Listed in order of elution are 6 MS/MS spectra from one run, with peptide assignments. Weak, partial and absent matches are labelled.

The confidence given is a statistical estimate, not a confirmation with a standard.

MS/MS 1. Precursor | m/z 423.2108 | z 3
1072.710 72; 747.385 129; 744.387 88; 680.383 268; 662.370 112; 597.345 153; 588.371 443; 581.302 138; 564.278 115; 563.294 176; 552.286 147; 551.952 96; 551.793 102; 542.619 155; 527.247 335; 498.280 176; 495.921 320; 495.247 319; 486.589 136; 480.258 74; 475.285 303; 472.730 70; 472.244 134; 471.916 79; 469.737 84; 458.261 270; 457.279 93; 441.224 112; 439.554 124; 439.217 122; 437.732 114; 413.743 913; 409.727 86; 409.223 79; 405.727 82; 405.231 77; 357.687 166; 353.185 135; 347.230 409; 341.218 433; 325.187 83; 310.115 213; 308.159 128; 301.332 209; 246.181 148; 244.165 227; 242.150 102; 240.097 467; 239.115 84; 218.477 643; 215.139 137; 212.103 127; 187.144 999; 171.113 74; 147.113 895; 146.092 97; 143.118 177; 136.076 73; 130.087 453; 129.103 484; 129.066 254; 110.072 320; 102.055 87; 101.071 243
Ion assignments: [(187.144, "a2"), (527.247, "y9^2"), (110.072, "immonium H"), (495.247, "y9-CH4SO^2"), (680.383, "y6-CH4SO"), (498.280, "y4"), (597.345, "y5"), (215.139, "b2"), (441.224, "y7^2"), (744.387, "y6"), (469.737, "y8^2"), (409.223, "y7-CH4SO^2")]
ID: TLDGHM[Oxidation]VVRSH
Certainty: probable, 90%
Other candidates: none
Mods: oxidation on M6
Explained intensity: 22%
Cleavages seen: 6 of 10
Specificity: one end was not made by the enzyme

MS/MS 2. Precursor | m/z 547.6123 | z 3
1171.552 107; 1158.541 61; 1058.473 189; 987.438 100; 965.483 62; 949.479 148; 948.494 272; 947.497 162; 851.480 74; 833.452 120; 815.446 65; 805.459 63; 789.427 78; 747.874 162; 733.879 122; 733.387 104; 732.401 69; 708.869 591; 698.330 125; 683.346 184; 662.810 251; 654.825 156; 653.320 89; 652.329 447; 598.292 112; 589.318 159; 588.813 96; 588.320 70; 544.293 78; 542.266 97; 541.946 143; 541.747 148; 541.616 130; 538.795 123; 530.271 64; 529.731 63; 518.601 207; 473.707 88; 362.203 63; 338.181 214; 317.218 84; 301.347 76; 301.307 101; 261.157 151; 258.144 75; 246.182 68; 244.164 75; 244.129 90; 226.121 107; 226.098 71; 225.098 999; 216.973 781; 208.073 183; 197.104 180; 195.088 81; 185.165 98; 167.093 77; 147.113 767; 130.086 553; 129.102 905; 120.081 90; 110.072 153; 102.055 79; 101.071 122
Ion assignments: [(225.098, "b2"), (129.102, "y1-H2O"), (147.113, "y1"), (708.869, "y12^2"), (130.086, "y1-NH3"), (652.329, "y11^2"), (662.810, "b11^2"), (338.181, "b3"), (518.601, "y13^3"), (197.104, "a2"), (110.072, "immonium H"), (541.747, "b9^2"), (541.946, "precursor-H2O^3+i"), (541.616, "precursor-H2O^3"), (698.330, "b12^2"), (598.292, "b10^2"), (317.218, "y3"), (102.055, "immonium E"), (544.293, "y9^2"), (246.182, "y2")]
ID: SHISENREEIEAVK
Certainty: confident, 99%
Other candidates: none
Mods: none
Explained intensity: 54%
Cleavages seen: 9 of 13
Specificity: one end was not made by the enzyme

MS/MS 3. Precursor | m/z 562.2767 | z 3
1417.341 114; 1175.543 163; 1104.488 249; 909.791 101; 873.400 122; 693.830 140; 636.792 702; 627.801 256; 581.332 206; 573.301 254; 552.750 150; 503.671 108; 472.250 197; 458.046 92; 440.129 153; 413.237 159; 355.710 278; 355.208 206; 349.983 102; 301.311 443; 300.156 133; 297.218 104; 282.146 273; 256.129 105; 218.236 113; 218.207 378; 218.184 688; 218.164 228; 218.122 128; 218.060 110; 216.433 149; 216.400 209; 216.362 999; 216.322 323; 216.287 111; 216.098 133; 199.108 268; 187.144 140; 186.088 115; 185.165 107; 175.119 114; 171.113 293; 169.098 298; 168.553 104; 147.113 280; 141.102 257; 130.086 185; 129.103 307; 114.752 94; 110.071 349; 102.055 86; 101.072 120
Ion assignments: [(636.792, "y13^2"), (110.071, "immonium H"), (129.103, "y1-H2O"), (171.113, "a2"), (147.113, "y1"), (282.146, "b3-H2O"), (199.108, "b2"), (627.801, "y13-H2O^2"), (573.301, "y5"), (1104.488, "y11"), (581.332, "b6"), (472.250, "y4"), (130.086, "y1-NH3"), (1175.543, "y12"), (413.237, "b4"), (552.750, "y11^2"), (300.156, "b3"), (216.098, "internal ASG"), (873.400, "y8"), (101.072, "immonium Q"), (256.129, "internal PAS")]
ID: TPTLPASGSN[Deamidated]GQTSTHK
Certainty: probable, 95%
Other candidates: none
Mods: deamidation on N10
Explained intensity: 43%
Cleavages seen: 9 of 16

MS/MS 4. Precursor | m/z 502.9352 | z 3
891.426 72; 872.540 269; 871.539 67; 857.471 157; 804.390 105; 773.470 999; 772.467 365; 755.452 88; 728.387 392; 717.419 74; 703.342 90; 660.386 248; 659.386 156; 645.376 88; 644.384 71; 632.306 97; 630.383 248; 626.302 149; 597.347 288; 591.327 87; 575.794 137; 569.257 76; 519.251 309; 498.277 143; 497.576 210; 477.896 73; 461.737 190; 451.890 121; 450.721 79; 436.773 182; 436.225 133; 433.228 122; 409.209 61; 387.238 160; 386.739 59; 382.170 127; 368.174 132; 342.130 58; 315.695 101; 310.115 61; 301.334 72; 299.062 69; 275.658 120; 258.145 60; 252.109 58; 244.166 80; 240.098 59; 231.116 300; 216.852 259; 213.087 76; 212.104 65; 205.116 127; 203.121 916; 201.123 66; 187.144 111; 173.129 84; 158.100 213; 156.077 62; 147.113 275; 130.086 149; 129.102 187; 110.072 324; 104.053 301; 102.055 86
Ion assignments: [(110.072, "immonium H"), (147.113, "y1"), (630.383, "y6"), (129.102, "y1-H2O"), (130.086, "y1-NH3"), (315.695, "y6^2"), (102.055, "immonium E"), (717.419, "y7")]
ID: ALHNPQESPATLTK
Certainty: probable, 85%
Other candidates: none
Mods: none
Explained intensity: 13%
Cleavages seen: 3 of 13
Specificity: one end was not made by the enzyme

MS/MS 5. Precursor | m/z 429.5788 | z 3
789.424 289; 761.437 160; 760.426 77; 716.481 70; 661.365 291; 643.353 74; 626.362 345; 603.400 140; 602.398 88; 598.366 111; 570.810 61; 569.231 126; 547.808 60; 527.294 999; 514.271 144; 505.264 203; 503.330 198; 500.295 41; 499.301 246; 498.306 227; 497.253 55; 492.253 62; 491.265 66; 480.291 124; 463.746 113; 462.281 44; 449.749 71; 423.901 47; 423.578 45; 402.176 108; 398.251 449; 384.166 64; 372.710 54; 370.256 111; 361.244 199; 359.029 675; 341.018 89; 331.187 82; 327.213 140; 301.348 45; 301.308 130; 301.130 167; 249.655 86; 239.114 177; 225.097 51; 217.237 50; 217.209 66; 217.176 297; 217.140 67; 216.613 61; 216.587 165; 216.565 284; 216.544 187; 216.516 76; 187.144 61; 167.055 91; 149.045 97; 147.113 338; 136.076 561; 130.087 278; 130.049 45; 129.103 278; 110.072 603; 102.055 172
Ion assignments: [(527.294, "b5"), (110.072, "immonium H"), (136.076, "immonium Y"), (398.251, "b4"), (626.362, "b6"), (147.113, "y1"), (661.365, "y5"), (789.424, "b7"), (130.087, "y1-NH3"), (129.103, "y1-H2O"), (499.301, "a5"), (498.306, "y4"), (505.264, "b9-H2O^2"), (361.244, "y3"), (239.114, "internal HT"), (102.055, "immonium E"), (301.130, "internal YH"), (514.271, "b9^2"), (327.213, "b3"), (480.291, "y4-H2O"), (463.746, "b8^2"), (370.256, "a4"), (598.366, "a6"), (402.176, "internal YHT"), (249.655, "y4^2"), (331.187, "y5^2"), (760.426, "y6"), (643.353, "y5-H2O"), (384.166, "internal YHT-H2O"), (570.810, "b10^2"), (423.901, "precursor-NH3^3"), (423.578, "precursor-H2O^3")]
ID: RLGAEVYHTLK
Certainty: confident, 99%
Other candidates: none
Mods: none
Explained intensity: 66%
Cleavages seen: 8 of 10
Specificity: one end was not made by the enzyme

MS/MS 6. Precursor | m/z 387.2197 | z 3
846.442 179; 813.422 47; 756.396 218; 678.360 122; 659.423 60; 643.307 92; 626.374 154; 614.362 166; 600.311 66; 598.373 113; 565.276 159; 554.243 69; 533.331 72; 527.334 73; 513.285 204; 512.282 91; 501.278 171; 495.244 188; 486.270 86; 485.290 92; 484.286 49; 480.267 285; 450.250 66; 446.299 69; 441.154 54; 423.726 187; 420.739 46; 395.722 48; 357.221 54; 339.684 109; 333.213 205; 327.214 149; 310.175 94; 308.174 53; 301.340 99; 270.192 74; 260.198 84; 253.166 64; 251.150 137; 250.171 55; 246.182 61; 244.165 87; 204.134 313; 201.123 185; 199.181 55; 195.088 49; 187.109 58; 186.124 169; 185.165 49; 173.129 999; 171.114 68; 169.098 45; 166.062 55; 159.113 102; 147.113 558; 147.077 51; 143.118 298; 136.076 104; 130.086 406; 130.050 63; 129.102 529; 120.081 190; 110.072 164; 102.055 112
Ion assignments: [(173.129, "a2"), (147.113, "y1"), (129.102, "y1-H2O"), (130.086, "y1-NH3"), (204.134, "y2"), (480.267, "y9^2"), (423.726, "y8^2"), (201.123, "b2"), (846.442, "y8"), (186.124, "y2-H2O"), (187.109, "y2-NH3"), (195.088, "y4-NH3^2")]
ID: SLLGNIRSDGK
Certainty: likely, 75%
Other candidates: none

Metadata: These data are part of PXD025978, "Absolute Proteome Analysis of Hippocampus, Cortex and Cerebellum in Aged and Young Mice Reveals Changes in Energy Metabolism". The sample was prepared from Mus musculus. Sample conditions: strain: C57BL/10J; extract: SDS lysate, MED FASP LysC and trypsin digest. Digestion protease: trypsin. Instrument used: Q Exactive HF. Fragmentation used: HCD.